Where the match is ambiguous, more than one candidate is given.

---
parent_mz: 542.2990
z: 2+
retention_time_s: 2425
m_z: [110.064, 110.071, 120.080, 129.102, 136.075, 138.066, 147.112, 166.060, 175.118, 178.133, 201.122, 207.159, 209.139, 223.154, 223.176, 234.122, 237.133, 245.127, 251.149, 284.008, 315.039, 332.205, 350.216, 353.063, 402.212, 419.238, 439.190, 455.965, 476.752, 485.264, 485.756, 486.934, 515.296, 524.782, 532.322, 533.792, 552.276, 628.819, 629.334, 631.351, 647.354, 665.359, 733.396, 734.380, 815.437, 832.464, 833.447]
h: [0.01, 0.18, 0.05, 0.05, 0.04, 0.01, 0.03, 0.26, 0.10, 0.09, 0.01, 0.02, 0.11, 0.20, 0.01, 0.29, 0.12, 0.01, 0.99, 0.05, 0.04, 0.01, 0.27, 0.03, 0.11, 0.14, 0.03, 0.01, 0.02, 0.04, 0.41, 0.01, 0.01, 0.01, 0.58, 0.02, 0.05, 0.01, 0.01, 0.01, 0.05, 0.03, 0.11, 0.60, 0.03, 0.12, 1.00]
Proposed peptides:
- LHVSN(+0.98)IPFR 99%
Theoretical neutral mass: 1082.5873 Da
Intensity explained: 80%
Observed mass: 1082.583 Da
Ions assigned:
110.071 Imm-H
120.080 Imm-F
175.118 y(1)
209.139 int HV-CO
223.154 a(2)
237.133 int HV
245.127 int PF
251.149 b(2)
332.205 b(3)-H2O
350.216 b(3)
402.212 y(3)-NH3
419.238 y(3)
439.190 int HVSN(+0.98)
476.752 y(8)-H2O²⁺
485.756 y(8)²⁺
515.296 y(4)-NH3
532.322 y(4)
552.276 b(5)
647.354 y(5)
665.359 b(6)
734.380 y(6)
815.437 y(7)-H2O
833.447 y(7)

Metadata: The origin of the sample is Homo sapiens. Protein cleavage by trypsin. Spectra were acquired by HCD fragmentation.